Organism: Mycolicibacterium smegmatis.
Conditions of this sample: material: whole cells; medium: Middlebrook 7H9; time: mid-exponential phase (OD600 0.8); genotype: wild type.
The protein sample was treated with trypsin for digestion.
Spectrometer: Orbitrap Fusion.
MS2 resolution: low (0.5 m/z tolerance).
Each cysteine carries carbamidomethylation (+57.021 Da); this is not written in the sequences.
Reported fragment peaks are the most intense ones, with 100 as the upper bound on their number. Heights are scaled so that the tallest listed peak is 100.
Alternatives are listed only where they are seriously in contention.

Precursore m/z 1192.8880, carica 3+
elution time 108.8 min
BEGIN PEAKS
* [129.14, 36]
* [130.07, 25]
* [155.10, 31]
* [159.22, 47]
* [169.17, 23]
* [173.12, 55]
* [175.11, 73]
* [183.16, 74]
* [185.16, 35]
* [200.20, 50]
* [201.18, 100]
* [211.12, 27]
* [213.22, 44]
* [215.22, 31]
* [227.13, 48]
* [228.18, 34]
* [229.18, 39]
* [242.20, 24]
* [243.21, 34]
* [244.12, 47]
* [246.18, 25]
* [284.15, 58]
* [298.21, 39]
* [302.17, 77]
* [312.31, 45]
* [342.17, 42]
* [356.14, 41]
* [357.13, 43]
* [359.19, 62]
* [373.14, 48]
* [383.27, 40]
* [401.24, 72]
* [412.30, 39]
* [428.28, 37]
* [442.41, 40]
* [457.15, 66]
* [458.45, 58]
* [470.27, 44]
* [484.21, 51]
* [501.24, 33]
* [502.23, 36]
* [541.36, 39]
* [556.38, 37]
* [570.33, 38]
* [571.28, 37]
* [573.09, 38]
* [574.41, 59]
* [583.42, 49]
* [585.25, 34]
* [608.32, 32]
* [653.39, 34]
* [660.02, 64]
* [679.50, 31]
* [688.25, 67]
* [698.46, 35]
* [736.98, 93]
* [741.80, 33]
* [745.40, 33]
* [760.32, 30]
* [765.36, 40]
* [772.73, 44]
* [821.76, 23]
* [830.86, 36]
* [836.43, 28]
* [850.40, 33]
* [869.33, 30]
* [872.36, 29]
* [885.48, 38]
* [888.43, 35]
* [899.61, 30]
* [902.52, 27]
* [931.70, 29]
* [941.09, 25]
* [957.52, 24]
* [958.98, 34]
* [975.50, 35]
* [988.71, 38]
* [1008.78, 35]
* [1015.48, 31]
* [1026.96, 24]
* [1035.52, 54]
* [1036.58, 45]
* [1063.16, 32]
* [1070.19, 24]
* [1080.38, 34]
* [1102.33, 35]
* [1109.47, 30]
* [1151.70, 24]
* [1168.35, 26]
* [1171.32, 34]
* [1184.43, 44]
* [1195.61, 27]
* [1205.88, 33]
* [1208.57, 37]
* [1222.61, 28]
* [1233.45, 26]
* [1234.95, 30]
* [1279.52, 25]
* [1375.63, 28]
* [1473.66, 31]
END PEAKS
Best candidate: AETAEVGWFELDTDDAGLIAPGPWFQWHFDR [0.99]
Elemental formula: C167H226N40O49
Monoisotopic mass: 3575.6422 Da
Precursor error: -0.0 ppm
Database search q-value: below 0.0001
Neutral mass: 3575.642 Da
Order not shown by the fragments: A1-E2, V6-P21, G22-W24, H28-D30
Labelled peaks:
| m/z | ion |
|---|---|
| 175.11 | y1 |
| 574.41 | y4 |
| 760.32 | y5 |
| 888.43 | y6 |
| 1035.52 | y7 |
| 1375.63 | y10 |
| 201.18 | b2 |
| 302.17 | b3 |
| 373.14 | b4 |
| 502.23 | b5 |
| 173.12 | a2 |
| 159.22 | imm(W) |
| 1036.58 | y7 iso1 |